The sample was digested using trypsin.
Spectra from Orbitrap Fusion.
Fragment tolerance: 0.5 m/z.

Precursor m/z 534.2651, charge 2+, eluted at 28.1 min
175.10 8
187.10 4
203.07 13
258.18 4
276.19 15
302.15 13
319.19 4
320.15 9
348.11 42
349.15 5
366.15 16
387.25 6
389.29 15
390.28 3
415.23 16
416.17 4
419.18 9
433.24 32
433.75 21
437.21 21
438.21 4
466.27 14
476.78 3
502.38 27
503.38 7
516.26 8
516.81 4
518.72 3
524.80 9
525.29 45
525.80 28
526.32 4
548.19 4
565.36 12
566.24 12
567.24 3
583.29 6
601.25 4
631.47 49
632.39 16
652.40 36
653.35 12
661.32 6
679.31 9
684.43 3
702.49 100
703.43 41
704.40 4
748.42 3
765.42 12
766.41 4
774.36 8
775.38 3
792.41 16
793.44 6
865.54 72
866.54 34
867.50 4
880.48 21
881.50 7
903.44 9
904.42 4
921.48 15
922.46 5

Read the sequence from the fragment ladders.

A precursor at m/z 534.2651 with charge 2+ means a neutral mass of 1066.516 Da.

y series, reading in from the C-terminus, initial value water plus a proton (19.018):
y2 276.19: +257.17 = a gap that may be A + W, or E + K/Q, or R + T (this step gives no order)
y3 389.29: +113.10 = L/I
y4 502.38: +113.09 = L/I
y5 631.47: +129.09 = E
y6 702.49: +71.02 = A
y7 865.54: +163.05 = Y
Taking the last y ion from MH+ leaves 201.98 = a gap that may be A + M, or C + V, or D + S, or T + T (this step gives no order)

b ladder from the N-terminus, baseline proton = 1.007:
b2 203.07: +202.06 = a gap that may be A + M, or C + V, or D + S, or T + T (this step gives no order)
b3 366.15: +163.08 = Y
b4 437.21: +71.06 = A
b5 566.24: +129.03 = E
b6 679.31: +113.07 = L/I
b7 792.41: +113.10 = L/I
b8 921.48: +129.07 = E
End of the b ladder to MH+ - H2O: 128.03 = K/Q

The steps fix [202.06]YAELLE(K/Q), where a mass stands for residues that they leave open. Any L could be I.

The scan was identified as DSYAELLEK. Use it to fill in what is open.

DS weighs 202.059, for the gap of 202.06.
Its calculated mass is 1066.518 Da, and the precursor gives 1066.516.

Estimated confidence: 99%
Annotation: y2 = 276.19, y3 = 389.29, y4 = 502.38, y5 = 631.47, y6 = 702.49, y7 = 865.54, y7++ = 433.24, y8++ = 476.78, b2 = 203.07, b3 = 366.15, b4 = 437.21, b5 = 566.24, b6 = 679.31, b7 = 792.41, b8 = 921.48, y2-H2O = 258.18, y6-H2O = 684.43, b3-H2O = 348.11, b4-H2O = 419.18, b5-H2O = 548.19, b6-H2O = 661.32, b7-H2O = 774.36, b8-H2O = 903.44, a2 = 175.10, precursor-H2O++ = 525.29, y3 M+1 = 390.28, b4 M+1 = 438.21, y4 M+1 = 503.38, b5 M+1 = 567.24, y5 M+1 = 632.39, y6 M+1 = 703.43, b7-H2O M+1 = 775.38, b7 M+1 = 793.44, y7 M+1 = 866.54, b8-H2O M+1 = 904.42, b8 M+1 = 922.46